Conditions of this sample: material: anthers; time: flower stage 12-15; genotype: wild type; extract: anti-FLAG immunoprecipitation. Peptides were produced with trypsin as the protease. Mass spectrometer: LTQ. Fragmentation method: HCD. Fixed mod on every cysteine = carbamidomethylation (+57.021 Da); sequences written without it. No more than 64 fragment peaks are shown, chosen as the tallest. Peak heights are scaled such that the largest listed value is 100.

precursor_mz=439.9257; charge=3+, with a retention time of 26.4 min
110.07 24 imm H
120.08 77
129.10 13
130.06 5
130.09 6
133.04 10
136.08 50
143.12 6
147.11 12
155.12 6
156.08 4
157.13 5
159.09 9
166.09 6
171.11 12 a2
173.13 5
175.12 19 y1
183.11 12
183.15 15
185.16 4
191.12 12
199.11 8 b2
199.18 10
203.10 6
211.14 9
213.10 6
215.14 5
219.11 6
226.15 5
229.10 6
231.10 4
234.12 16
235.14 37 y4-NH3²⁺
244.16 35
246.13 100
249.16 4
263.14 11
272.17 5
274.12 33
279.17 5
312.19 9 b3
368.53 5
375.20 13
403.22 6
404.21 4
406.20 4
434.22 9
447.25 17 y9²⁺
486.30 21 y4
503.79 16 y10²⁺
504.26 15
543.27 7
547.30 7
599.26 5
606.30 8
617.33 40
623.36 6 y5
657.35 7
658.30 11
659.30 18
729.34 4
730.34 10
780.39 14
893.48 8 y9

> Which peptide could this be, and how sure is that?
TPIIGGGVHPLTR
Certainty: 99%
Other contenders: none

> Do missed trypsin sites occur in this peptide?
No missed cleavages.

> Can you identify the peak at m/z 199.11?
The ion observed at m/z 199.11 is b2. It represents the first 2 residues (TP), charge 1+.